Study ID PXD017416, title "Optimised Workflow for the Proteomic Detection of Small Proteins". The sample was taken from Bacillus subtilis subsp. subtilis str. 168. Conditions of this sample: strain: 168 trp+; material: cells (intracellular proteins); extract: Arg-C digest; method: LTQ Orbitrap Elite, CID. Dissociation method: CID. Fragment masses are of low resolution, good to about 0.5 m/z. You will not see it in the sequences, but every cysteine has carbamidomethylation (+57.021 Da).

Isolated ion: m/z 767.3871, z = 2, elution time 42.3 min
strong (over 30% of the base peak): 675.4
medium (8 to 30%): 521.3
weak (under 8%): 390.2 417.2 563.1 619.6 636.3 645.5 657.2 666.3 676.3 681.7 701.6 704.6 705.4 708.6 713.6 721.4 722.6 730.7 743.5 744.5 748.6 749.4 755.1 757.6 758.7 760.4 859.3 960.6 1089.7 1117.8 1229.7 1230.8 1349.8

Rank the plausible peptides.
AIPYETVDEVIER [almost certain]

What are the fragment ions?
y5 = 645.5, y6 = 760.4, y8 = 960.6, y11 = 1349.8, b6 = 675.4, y6-17 = 743.5, b6 isotope = 676.3

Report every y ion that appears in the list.
y5, y6, y8 and y11.

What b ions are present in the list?
b6.

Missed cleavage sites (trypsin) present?
None.

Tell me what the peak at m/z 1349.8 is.
That peak, m/z 1349.8, is y11: the last 11 residues (PYETVDEVIER), charge 1+.